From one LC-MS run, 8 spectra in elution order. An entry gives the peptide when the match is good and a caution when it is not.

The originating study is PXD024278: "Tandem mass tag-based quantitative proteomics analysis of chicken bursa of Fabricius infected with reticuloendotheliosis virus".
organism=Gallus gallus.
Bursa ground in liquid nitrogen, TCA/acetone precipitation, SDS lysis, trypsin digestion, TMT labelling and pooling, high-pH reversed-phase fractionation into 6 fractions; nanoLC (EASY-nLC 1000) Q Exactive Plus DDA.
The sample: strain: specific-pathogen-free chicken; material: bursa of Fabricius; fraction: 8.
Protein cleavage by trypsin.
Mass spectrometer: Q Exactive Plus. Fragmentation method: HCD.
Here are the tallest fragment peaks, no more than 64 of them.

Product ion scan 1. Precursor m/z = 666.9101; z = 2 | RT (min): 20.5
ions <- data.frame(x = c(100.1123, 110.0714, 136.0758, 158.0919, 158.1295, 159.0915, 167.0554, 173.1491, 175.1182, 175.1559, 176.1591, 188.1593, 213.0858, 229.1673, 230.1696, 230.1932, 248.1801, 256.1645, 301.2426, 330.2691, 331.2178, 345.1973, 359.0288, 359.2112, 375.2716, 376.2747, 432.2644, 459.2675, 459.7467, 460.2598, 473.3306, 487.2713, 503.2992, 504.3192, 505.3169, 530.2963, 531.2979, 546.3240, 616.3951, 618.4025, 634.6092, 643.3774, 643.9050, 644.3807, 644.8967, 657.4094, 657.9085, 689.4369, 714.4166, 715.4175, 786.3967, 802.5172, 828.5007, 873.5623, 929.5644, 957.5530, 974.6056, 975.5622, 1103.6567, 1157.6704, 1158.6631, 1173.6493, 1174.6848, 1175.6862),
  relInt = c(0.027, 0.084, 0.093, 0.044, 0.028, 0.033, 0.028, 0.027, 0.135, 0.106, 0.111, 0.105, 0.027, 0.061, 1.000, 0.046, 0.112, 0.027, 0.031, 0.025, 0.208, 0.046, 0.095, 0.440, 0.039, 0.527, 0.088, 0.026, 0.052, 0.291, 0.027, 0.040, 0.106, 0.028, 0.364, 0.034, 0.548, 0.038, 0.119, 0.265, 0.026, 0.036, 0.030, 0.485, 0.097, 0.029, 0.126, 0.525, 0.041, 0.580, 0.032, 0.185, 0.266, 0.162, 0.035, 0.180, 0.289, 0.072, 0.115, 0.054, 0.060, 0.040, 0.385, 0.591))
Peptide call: [TMT6plex]-ETAIAIEK[TMT6plex]
Conf.: 99%
Marked peaks: 230.1696 tag ion, 256.1645 int(AIA), 331.2178 a1, 359.2112 b1, 376.2747 y1, 432.2644 a2, 460.2598 b2, 503.2992 a3, 505.3169 y2, 531.2979 b3, 618.4025 y3, 644.3807 b4, 657.9085 prec-18^2, 689.4369 y4, 715.4175 b5, 802.5172 y5, 828.5007 b6, 873.5623 y6, 974.6056 y7

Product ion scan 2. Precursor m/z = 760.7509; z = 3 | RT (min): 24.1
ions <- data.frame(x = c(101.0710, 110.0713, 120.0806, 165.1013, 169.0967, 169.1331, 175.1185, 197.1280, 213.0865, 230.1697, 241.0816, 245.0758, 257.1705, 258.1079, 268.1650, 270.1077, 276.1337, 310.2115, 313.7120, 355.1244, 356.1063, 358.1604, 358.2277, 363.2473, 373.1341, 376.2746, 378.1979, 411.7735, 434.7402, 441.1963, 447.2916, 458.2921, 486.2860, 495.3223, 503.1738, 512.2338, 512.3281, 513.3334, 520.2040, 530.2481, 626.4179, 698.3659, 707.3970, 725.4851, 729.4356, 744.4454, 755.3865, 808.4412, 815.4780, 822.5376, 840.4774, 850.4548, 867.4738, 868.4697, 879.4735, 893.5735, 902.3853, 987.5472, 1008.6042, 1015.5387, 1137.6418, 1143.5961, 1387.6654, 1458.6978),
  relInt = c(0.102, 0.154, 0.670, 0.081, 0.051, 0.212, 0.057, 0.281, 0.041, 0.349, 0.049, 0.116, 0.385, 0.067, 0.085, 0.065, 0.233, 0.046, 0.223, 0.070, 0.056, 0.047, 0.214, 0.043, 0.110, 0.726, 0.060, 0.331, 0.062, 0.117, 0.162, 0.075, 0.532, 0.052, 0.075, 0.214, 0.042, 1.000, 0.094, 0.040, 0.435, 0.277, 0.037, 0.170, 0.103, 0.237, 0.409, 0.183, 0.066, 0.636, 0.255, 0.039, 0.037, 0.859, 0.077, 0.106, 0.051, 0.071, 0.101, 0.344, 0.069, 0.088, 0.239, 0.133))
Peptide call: [TMT6plex]-QQPDGLFQEDAPVIHK[TMT6plex]
Conf.: 99%
Marked peaks: 101.0710 imm Q, 110.0713 imm H, 120.0806 imm F, 169.0967 int(AP), 169.1331 int(PV-28), 197.1280 int(PV), 213.0865 int(PD), 230.1697 tag ion, 245.0758 int(ED), 257.1705 y2^2, 258.1079 int(QE), 268.1650 int(APV), 270.1077 int(PDG), 276.1337 int(FQ), 310.2115 int(PVI), 313.7120 y3^2, 355.1244 int(QED-18), 358.2277 b1, 363.2473 y4^2, 373.1341 int(QED), 376.2746 y1, 411.7735 y5^2, 447.2916 y6^2, 458.2921 a2, 486.2860 b2, 495.3223 y2-18, 513.3334 y2, 520.2040 int(FQED), 626.4179 y3, 698.3659 b4, 725.4851 y4, 755.3865 b5, 822.5376 y5, 840.4774 a6, 850.4548 b6-18, 868.4697 b6, 893.5735 y6, 987.5472 a7, 1008.6042 y7, 1015.5387 b7, 1137.6418 y8, 1143.5961 b8, 1387.6654 b10, 1458.6978 b11

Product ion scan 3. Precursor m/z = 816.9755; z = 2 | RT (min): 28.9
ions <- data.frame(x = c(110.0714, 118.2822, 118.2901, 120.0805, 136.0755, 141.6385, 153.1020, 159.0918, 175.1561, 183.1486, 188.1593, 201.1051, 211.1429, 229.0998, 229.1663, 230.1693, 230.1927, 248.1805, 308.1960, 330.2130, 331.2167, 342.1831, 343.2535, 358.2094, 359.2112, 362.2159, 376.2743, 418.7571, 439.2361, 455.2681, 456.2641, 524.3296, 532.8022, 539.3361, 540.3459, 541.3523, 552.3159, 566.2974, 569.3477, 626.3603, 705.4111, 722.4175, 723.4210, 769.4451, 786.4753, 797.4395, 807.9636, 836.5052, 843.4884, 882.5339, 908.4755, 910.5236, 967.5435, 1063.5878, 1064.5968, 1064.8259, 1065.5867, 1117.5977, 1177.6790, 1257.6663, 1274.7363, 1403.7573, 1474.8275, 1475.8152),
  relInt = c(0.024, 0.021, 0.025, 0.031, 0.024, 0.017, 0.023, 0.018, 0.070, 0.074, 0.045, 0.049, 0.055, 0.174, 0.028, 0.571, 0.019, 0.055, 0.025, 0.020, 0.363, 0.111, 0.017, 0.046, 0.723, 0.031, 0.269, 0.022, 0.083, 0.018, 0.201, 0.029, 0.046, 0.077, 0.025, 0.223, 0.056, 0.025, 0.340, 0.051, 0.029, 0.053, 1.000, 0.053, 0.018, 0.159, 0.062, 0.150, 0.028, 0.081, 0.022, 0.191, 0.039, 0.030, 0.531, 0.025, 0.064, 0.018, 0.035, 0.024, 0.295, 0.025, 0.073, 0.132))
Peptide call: [TMT6plex]-EPLPMLPSYK[TMT6plex]
Conf.: 99%
Marked peaks: 136.0755 imm Y, 183.1486 int(PL-28), 201.1051 int(PM-28), 211.1429 int(PL), 229.0998 int(PM), 230.1693 tag ion, 308.1960 int(PLP), 331.2167 a1, 342.1831 int(LPM), 359.2112 b1, 376.2743 y1, 418.7571 y5^2, 439.2361 int(PLPM), 455.2681 int(LPML), 456.2641 b2, 532.8022 y7^2, 539.3361 y2, 541.3523 a3, 552.3159 int(PLPML), 569.3477 b3, 705.4111 y4-18, 723.4210 y4, 769.4451 a5, 797.4395 b5, 807.9636 prec-18^2, 836.5052 y5, 882.5339 a6, 910.5236 b6, 967.5435 y6, 1064.5968 y7, 1177.6790 y8, 1257.6663 b9, 1274.7363 y9

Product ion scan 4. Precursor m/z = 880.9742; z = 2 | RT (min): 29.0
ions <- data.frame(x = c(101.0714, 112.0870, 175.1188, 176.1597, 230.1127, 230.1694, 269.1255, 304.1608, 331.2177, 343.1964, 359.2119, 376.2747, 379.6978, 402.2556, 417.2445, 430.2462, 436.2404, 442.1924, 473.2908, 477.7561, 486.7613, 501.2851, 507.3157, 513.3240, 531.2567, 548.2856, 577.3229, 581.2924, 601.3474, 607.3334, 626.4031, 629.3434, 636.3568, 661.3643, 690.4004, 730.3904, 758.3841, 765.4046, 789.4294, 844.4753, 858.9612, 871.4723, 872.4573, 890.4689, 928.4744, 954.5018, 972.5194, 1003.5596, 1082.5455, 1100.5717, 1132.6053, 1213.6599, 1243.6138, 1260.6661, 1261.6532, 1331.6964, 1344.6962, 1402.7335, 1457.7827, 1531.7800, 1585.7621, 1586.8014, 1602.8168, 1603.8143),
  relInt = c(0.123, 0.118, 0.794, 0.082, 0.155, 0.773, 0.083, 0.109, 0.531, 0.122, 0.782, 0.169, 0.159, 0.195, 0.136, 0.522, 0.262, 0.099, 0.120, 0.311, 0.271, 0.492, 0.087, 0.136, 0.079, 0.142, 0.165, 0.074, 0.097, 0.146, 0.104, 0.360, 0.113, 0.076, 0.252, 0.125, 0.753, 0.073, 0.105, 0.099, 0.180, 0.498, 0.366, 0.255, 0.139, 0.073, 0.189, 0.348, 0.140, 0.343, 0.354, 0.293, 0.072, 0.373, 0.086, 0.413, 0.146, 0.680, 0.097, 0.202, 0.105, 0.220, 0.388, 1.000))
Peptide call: [TMT6plex]-EAAQEITQLMIER
Conf.: 99%
Marked peaks: 101.0714 imm Q, 112.0870 imm R-17, 175.1188 y1, 230.1127 int(TQ), 230.1694 tag ion, 304.1608 y2, 331.2177 a1, 343.1964 int(ITQ), 359.2119 b1, 402.2556 a2, 417.2445 y3, 430.2462 b2, 473.2908 a3, 501.2851 b3, 531.2567 y4-17, 548.2856 y4, 601.3474 a4, 629.3434 b4, 661.3643 y5, 730.3904 a5, 758.3841 b5, 789.4294 y6, 871.4723 b6, 872.4573 prec-17^2, 890.4689 y7, 954.5018 b7-18, 972.5194 b7, 1003.5596 y8, 1100.5717 b8, 1132.6053 y9, 1213.6599 b9, 1260.6661 y10, 1331.6964 y11, 1344.6962 b10, 1402.7335 y12, 1457.7827 b11

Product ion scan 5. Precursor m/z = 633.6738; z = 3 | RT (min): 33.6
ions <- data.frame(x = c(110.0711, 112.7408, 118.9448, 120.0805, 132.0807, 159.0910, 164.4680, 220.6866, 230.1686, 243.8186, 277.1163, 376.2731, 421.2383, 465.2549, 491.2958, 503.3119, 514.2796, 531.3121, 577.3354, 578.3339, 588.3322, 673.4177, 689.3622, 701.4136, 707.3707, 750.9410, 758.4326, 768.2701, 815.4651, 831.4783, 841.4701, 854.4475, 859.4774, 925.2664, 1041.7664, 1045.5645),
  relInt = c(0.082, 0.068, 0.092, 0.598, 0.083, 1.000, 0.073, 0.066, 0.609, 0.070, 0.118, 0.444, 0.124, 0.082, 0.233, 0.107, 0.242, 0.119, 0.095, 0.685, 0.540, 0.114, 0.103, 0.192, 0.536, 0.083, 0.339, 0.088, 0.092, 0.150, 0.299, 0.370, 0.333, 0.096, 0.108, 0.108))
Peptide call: [TMT6plex]-GPFGLGTWFESDK[TMT6plex]
Conf.: 99%
Marked peaks: 120.0805 imm F, 159.0910 imm W, 230.1686 tag ion, 277.1163 int(FE), 376.2731 y1, 491.2958 y2, 503.3119 a3, 531.3121 b3, 578.3339 y3, 588.3322 b4, 673.4177 a5, 689.3622 y4-18, 701.4136 b5, 707.3707 y4, 758.4326 b6, 841.4701 b7-18, 854.4475 y5, 859.4774 b7, 1045.5645 b8

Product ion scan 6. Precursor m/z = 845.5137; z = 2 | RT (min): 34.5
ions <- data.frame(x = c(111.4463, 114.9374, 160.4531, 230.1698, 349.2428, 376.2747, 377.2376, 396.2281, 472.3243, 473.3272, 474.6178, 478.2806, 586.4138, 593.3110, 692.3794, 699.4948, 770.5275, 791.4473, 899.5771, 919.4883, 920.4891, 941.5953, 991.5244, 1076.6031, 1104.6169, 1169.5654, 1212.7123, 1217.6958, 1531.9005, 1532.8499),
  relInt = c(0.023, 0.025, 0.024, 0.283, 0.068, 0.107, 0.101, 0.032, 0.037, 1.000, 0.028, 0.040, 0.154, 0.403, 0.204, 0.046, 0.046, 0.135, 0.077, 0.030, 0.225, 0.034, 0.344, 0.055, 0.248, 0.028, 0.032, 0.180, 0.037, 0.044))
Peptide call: [TMT6plex]-FTDVVEAIIPK[TMT6plex]
Conf.: 99%
Marked peaks: 230.1698 tag ion, 349.2428 a1, 376.2747 y1, 377.2376 b1, 473.3272 y2, 478.2806 b2, 586.4138 y3, 593.3110 b3, 692.3794 b4, 699.4948 y4, 770.5275 y5, 791.4473 b5, 899.5771 y6, 920.4891 b6, 991.5244 b7, 1104.6169 b8, 1217.6958 b9

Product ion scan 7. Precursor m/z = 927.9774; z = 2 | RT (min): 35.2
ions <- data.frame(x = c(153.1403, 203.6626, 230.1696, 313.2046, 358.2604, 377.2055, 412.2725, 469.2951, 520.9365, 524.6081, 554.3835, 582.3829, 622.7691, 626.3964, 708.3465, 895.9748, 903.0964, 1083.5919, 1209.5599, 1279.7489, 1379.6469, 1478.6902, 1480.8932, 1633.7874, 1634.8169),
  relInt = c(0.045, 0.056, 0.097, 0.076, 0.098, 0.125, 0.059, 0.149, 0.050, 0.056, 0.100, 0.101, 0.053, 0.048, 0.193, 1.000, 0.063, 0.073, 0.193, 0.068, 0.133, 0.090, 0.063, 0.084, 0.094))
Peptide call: [TMT6plex]-M[Oxidation]VGLPAAFDMMLTGR
Conf.: 60%
Marked peaks: 230.1696 tag ion, 377.2055 b1, 412.2725 b2-64, 469.2951 b3-64, 582.3829 b4-64, 708.3465 y6, 895.9748 prec-64^2, 1209.5599 y11

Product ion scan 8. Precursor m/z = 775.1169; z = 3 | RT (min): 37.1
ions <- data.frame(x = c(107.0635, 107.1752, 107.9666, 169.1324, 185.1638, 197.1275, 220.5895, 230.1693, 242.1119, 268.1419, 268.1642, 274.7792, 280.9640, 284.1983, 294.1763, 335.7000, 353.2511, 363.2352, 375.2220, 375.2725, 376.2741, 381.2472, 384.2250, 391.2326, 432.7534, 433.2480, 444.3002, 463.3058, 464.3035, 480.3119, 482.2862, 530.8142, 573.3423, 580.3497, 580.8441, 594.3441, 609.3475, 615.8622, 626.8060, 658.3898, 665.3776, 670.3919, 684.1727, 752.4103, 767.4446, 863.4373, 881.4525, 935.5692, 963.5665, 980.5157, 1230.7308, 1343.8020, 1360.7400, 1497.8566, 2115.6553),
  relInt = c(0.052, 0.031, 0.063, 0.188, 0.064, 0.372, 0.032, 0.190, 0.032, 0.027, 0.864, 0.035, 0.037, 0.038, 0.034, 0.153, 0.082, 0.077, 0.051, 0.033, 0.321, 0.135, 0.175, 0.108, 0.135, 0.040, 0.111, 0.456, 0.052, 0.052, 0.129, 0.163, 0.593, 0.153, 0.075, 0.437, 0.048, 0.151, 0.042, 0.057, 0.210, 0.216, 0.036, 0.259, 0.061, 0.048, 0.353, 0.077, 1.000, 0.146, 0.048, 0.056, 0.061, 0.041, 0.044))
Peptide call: [TMT6plex]-TIEPPPVPVALVESAMSK[TMT6plex]
Conf.: 99%
Marked peaks: 169.1324 int(PV-28), 197.1275 int(PV), 230.1693 tag ion, 268.1642 int(PVA), 376.2741 y1, 381.2472 int(PVAL), 391.2326 int(PPPV), 444.3002 b2, 463.3058 y2, 480.3119 int(PVALV), 573.3423 b3, 594.3441 y3, 665.3776 y4, 670.3919 b4, 752.4103 y5, 767.4446 b5, 863.4373 y6-18, 881.4525 y6, 935.5692 a7, 963.5665 b7, 980.5157 y7, 1230.7308 b10, 1343.8020 b11, 1360.7400 y11